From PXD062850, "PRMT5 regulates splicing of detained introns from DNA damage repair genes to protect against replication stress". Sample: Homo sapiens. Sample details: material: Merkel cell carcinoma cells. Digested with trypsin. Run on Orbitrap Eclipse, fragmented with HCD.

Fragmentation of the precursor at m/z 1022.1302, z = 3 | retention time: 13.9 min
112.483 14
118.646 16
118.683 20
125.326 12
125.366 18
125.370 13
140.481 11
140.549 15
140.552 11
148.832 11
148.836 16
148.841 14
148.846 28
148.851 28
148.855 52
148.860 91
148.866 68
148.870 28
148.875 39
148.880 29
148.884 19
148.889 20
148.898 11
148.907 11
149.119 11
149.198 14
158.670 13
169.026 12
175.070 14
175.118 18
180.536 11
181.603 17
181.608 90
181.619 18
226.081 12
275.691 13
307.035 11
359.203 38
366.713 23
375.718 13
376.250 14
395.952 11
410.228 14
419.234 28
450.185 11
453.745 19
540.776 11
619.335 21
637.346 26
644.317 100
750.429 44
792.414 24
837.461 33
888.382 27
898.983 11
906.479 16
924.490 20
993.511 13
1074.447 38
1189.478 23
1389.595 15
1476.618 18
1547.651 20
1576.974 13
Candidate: [TMTpro]-ASSSLSSSSSSSSAASSLDADEDGPMPSR - confident
Modifications: a TMTpro tag on the N-terminus
Molecular formula: C114[13C]7H199N33[15N]2O55S
Theoretical neutral mass: 3063.3747 Da
Backbone bonds with an ion: 14 of 28
Annotated peaks: 175.118 y(1), 359.203 y(3), 376.250 b(1), 619.335 b(4)-H2O, 637.346 b(4), 644.317 y(6), 750.429 b(5), 837.461 b(6), 888.382 y(8), 906.479 b(7)-H2O, 924.490 b(7), 993.511 b(8)-H2O, 1074.447 y(10), 1189.478 y(11), 1389.595 y(13), 1476.618 y(14), 1547.651 y(15)